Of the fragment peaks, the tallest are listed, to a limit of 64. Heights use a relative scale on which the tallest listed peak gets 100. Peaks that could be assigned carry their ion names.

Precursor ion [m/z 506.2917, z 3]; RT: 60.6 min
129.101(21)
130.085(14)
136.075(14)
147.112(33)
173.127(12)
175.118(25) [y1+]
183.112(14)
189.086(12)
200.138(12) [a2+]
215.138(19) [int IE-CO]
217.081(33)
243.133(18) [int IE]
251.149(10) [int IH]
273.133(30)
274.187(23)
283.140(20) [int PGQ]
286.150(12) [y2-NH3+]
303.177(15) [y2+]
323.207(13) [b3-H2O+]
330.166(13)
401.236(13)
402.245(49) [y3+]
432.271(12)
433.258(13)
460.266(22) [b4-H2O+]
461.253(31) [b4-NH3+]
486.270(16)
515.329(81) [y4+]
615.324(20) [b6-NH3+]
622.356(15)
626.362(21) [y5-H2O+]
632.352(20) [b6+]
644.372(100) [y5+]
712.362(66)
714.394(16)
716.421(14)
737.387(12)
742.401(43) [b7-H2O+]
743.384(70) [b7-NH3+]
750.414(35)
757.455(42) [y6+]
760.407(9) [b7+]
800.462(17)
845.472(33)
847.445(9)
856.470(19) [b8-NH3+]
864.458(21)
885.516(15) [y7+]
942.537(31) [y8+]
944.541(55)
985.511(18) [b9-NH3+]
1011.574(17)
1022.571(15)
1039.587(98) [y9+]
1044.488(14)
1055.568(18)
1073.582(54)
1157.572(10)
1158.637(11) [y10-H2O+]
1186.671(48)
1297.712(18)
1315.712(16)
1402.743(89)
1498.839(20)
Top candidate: QVIHPGQIEIVQR
Est. probability: 0.99
Modified residues: none; Elemental formula: C67H113N21O19; Calculated monoisotopic mass: 1515.8522 Da; Precursor error: +0.7 ppm; Bonds covered: 9 of 12; Order not fixed by the main ion series: Q1-H4
Likely co-fragmented peptide: ISELEVEKNDLVK, 3+, precursor 505.95. Ions: 147.112 [y1+]; 330.166 [b3+]; 845.472 [y7+]; 944.541 [y8+]; 1073.582 [y9+]; 1157.572 [b10+]; 1186.671 [y10+]; 1315.712 [y11+]; 1402.743 [y12+]

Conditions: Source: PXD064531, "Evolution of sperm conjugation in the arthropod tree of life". Conditions of this sample: organism: Cuerna striata; material: spermatostyles (pooled from several males); extract: SDS-PAGE gel slice, in-gel tryptic digest; fraction: gel slice 2. Protein cleavage by trypsin. Spectra from Orbitrap Fusion Lumos.